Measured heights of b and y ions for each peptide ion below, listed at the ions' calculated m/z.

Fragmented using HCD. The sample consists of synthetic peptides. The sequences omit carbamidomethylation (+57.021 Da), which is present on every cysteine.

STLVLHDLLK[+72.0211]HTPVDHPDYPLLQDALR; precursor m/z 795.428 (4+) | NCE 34
175.119 0.45 (y1),
189.087 0.20 (b2),
288.203 0.07 (y2),
302.171 0.25 (b3),
359.240 0.28 (y3),
401.239 0.23 (b4),
463.277 0.16 (y8++),
474.267 0.13 (y4),
602.322 0.31 (y10++),
602.326 0.31 (y5),
650.848 0.19 (y11++),
651.382 0.12 (b6),
665.380 0.04 (b11++),
697.701 0.15 (b18+++),
715.410 0.37 (y6),
715.904 0.13 (b12++),
719.378 0.05 (y12++),
764.430 0.06 (b13++),
766.409 0.10 (b7),
767.406 0.08 (y19+++),
828.494 0.25 (y7),
871.478 0.13 (b15++),
874.952 0.36 (y15++),
879.493 0.14 (b8),
889.129 0.13 (y22+++),
925.547 1.00 (y8),
926.824 0.08 (y23+++),
940.007 0.07 (b16++),
959.847 0.04 (y24+++),
992.578 0.14 (b9),
994.005 0.14 (y17++),
997.541 0.05 (y25+++),
1046.047 0.07 (b18++),
1088.610 0.41 (y9),
1094.063 0.06 (y18++),
1192.694 0.17 (b10),
1203.637 0.12 (y10),
1264.661 0.07 (y21++),
1300.690 0.53 (y11),
1430.800 0.04 (b12),
1437.749 0.08 (y12),
1748.897 0.05 (y15)

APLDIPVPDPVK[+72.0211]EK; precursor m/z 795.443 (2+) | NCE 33
147.113 0.02 (y1),
169.097 0.18 (b2),
276.155 0.02 (y2),
282.181 0.06 (b3),
397.208 0.79 (b4),
442.740 0.02 (y7++),
476.271 0.16 (y3),
492.274 0.03 (y8++),
510.292 0.22 (b5),
540.800 0.01 (y9++),
575.340 0.02 (y4),
597.342 0.01 (y10++),
607.345 0.01 (b6),
672.393 0.78 (y5),
706.413 0.02 (b7),
787.420 0.02 (y6),
884.472 0.66 (y7),
918.493 0.02 (b9),
983.541 0.06 (y8),
1080.594 1.00 (y9),
1193.678 0.07 (y10),
1308.705 0.06 (y11),
1421.789 0.03 (y12)

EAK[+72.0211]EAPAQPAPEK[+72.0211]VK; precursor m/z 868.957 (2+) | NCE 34
147.113 0.06 (y1),
201.087 0.05 (b2),
401.203 0.65 (b3),
446.297 0.10 (y3),
530.246 0.10 (b4),
601.283 0.09 (b5),
672.393 0.58 (y5),
743.430 0.04 (y6),
840.483 0.93 (y7),
1039.578 0.10 (y9),
1136.631 1.00 (y10),
1207.668 0.25 (y11),
1336.711 0.12 (y12)

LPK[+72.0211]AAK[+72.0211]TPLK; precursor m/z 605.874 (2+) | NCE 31
147.113 0.19 (y1),
211.144 0.11 (b2),
260.197 0.07 (y2),
357.250 0.17 (y3),
377.229 0.01 (b6++),
411.260 0.20 (b3),
427.753 0.02 (b7++),
458.297 0.06 (y4),
476.279 0.01 (b8++),
482.297 0.04 (b4),
500.806 0.07 (y8++),
549.332 1.00 (y9++),
553.334 0.02 (b5),
658.413 0.03 (y5),
729.451 0.14 (y6),
800.488 0.29 (y7),
854.498 0.04 (b7),
951.551 0.03 (b8),
1000.604 0.15 (y8),
1064.635 0.01 (b9),
1097.656 0.02 (y9)